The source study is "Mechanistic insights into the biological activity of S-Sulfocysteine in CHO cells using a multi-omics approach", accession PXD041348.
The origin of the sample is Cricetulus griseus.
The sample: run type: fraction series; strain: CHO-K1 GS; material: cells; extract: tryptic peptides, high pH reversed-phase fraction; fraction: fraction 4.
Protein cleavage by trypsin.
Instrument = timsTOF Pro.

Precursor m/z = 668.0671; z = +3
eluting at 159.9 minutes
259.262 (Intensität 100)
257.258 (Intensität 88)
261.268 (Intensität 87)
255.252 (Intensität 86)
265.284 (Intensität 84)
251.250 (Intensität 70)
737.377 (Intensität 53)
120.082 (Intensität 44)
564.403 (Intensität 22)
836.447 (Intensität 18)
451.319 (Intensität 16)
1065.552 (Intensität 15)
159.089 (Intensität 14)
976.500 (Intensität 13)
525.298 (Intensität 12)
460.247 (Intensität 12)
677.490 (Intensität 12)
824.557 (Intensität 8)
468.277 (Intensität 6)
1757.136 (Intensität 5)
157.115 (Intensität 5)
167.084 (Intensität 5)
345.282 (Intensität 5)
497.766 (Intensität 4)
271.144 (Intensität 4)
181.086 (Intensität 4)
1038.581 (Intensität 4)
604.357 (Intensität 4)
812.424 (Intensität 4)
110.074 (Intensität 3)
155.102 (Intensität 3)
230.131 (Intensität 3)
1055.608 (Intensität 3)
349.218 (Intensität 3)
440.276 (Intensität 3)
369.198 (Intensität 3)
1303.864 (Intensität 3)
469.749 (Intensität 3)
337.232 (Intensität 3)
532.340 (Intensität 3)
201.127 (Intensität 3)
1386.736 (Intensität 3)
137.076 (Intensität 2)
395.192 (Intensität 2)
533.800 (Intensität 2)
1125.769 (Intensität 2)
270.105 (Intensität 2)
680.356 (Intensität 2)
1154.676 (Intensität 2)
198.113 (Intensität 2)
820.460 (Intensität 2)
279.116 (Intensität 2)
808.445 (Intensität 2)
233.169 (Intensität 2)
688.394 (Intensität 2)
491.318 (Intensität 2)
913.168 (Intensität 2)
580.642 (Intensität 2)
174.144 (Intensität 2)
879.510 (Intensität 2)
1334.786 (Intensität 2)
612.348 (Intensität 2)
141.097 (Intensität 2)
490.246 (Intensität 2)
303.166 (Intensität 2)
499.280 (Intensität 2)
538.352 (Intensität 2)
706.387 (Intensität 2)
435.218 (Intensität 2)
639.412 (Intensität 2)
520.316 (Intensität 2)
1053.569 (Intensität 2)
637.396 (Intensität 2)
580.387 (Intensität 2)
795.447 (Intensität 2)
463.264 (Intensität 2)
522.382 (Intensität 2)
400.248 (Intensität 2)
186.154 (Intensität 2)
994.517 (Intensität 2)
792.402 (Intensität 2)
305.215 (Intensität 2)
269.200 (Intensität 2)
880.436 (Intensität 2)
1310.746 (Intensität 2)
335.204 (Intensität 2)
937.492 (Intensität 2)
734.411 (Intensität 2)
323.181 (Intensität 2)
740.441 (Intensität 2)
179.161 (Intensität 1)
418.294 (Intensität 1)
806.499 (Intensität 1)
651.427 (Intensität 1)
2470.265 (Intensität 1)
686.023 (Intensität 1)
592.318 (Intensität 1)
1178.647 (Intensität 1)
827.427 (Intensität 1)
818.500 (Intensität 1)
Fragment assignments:
y1 +K(tmtpro) 451.319
y2 +L 564.403
y3 +I 677.490
y4 +F 824.557
b1 +(tmtpro)-Y 468.277
b2 +G 525.298
b4 +PD 737.377
b5 +V 836.447
b6 +T 937.492
b7 +G 994.517
b8 +A 1065.552
b7-H2O 976.500
imm F 120.082
cleaved tag 305.215
Interpretation: (tmtpro)-YGPDVTGALFILK(tmtpro) (almost certain, 99%)
Modified residues: a TMTpro tag on the N-terminus and a TMTpro tag on K13; Elemental formula: C83[13C]14H154N16[15N]4O24; Theoretical neutral mass: 2001.1796 Da; Precursor error: -0.1 ppm; Cleavages seen: 11 of 12; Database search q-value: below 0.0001; Neutral mass: 2001.179 Da; Stretches of unproven order: P3-D4